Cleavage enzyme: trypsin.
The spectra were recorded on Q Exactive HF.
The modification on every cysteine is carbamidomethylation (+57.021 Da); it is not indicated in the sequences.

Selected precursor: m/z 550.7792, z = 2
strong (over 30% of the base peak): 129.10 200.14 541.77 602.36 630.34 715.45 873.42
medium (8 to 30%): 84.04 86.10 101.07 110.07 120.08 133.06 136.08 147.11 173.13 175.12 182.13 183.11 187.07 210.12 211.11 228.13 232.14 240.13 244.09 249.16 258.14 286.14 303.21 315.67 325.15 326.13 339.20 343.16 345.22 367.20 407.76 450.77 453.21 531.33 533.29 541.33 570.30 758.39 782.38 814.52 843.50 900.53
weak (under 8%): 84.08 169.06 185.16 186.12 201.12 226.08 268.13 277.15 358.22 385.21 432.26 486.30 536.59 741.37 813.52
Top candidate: QVDQPGMIGR (confidence 99%)
Formula: C45H77N15O15S
Monoisotopic mass: 1099.5444 Da
Precursor mass error: -0.5 ppm
Intensity explained: 45%
Bond coverage: 7 of 9
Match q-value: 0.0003
Order not fixed by the main ion series: Q1-V2, G6-M7
Matched peaks:
* 175.12 = y1
* 232.14 = y2
* 345.22 = y3
* 533.29 = y5
* 630.34 = y6
* 315.67 = y6 2+
* 758.39 = y7
* 873.42 = y8
* 228.13 = b2
* 343.16 = b3
* 741.37 = y7-NH3
* 210.12 = b2-H2O
* 211.11 = b2-NH3
* 325.15 = b3-H2O
* 326.13 = b3-NH3
* 453.21 = b4-H2O
* 101.07 = a1
* 200.14 = a2
* 541.77 = p-H2O 2+
* 244.09 = int(DQ)
* 84.04 = immonium Q-NH3
* 86.10 = immonium L/I